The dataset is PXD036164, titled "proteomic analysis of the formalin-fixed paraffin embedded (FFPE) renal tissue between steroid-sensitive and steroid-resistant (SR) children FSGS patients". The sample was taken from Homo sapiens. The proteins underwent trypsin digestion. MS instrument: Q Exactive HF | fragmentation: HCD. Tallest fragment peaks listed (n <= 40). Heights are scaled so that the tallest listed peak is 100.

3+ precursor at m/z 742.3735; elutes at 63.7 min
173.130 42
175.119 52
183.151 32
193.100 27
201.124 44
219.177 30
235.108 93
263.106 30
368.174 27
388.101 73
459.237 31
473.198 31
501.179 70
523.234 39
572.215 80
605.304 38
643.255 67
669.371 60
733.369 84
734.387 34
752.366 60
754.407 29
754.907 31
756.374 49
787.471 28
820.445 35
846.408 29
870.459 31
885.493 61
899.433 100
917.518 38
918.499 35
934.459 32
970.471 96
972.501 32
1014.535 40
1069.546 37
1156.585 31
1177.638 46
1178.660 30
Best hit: TVQPK(+27.99)PDYGAAVAFFEETAR (confidence 35%)
Measured neutral mass: 2224.099 Da
Peak labels: 899.433 is y7, 970.471 is y8, 752.366 is y6, 175.119 is y1, 201.124 is b2, 173.130 is a2, 605.304 is y5, 1069.546 is y9, 1156.585 is b11, 368.174 is y6-NH3²⁺